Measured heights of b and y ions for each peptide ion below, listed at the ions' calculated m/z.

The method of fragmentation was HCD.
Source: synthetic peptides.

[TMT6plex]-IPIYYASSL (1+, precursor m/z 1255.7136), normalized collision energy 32
219.134	2	y2+
306.166	2	y3+
343.254	100	b1+
377.203	1	y4+
440.307	12	b2+
540.266	3	y5+
553.391	30	b3+
703.330	2	y6+
716.454	31	b4+
879.518	20	b5+
913.467	8	y8+
950.555	12	b6+
1037.587	7	b7+
1124.619	3	b8+

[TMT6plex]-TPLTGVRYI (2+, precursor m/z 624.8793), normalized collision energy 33
132.102	2	y1+
295.165	11	y2+
331.218	100	b1+
451.266	3	y3+
459.774	3	y8++
477.800	63	b7++
541.355	11	b3+
559.332	15	b8++
607.356	8	y5+
642.402	11	b4+
699.424	15	b5+
708.404	6	y6+
798.492	11	b6+
821.488	3	y7+
918.541	89	y8+

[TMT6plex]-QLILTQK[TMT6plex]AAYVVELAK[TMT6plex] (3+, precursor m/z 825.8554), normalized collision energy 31
376.276	100	y1+
689.440	33	y4+
713.463	67	b9++
775.490	100	y10++
788.508	33	y5+
794.995	67	b10++
844.529	67	b11++
894.063	33	b12++
958.585	67	b13++
1050.640	33	y7+

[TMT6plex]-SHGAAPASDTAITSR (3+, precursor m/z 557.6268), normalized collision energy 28
175.119	1	y1+
227.634	3	b2++
256.145	20	b3++
262.151	2	y2+
291.664	69	b4++
317.202	1	b1+
327.182	91	b5++
363.199	11	y3+
375.708	15	b6++
411.227	22	b7++
454.261	6	b2+
454.743	5	b8++
476.283	17	y4+
509.762	100	y10++
511.283	6	b3+
512.256	15	b9++
545.280	12	y11++
547.320	18	y5+
562.780	9	b10++
582.320	31	b4+
598.299	4	b11++
648.367	20	y6+
653.357	97	b5+
654.841	1	b12++
763.394	15	y7+
821.447	2	b7+
850.427	40	y8+
921.464	21	y9+
1018.516	33	y10+
1089.553	2	y11+

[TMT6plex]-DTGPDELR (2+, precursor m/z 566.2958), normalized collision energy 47
175.119	100	y1+
288.203	86	y2+
345.197	47	b1+
417.246	46	y3+
446.245	20	b2+
503.266	55	b3+
532.273	2	y4+
600.319	3	b4+
629.325	5	y5+
686.347	7	y6+
715.346	71	b5+
787.394	38	y7+
844.389	15	b6+

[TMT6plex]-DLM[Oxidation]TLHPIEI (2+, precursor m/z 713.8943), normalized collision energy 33
261.145	17	y2+
345.197	8	b1+
374.229	5	y3+
458.281	5	b2+
471.281	94	y4+
478.757	100	b6++
527.284	27	b7++
583.826	52	b8++
605.317	8	b3+
608.340	13	y5+
648.347	64	b9++
706.364	26	b4+
819.448	76	b5+
956.507	78	b6+

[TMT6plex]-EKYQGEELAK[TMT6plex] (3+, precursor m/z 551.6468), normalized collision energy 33
224.160	2	y2++
280.702	2	y3++
325.689	1	b3++
376.276	54	y1+
389.718	1	b4++
418.229	4	b5++
447.313	100	y2+
482.750	7	b6++
487.308	32	b2+
547.272	7	b7++
560.397	48	y3+
603.814	1	b8++
650.371	19	b3+
689.440	27	y4+
778.430	15	b4+
818.482	6	y5+
835.451	4	b5+
875.504	20	y6+
964.494	5	b6+
1093.536	4	b7+

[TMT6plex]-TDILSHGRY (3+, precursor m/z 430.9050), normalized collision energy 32
266.635	17	y4++
310.151	8	y5++
331.218	3	b1+
338.182	1	y2+
366.693	3	y6++
395.204	22	y3+
446.245	100	b2+
532.263	25	y4+
559.329	69	b3+
619.295	56	y5+
672.413	13	b4+
732.379	9	y6+
759.445	6	b5+

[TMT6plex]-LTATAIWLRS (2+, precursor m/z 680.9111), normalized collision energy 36
262.151	13	y2+
343.254	80	b1+
375.235	11	y3+
444.302	28	b2+
515.339	19	b3+
561.314	11	y4+
616.387	25	b4+
628.390	58	b9++
674.398	9	y5+
687.424	89	b5+
745.436	10	y6+
800.508	100	b6+
846.483	15	y7+
917.520	22	y8+
986.587	20	b7+
1018.568	58	y9+
1099.671	7	b8+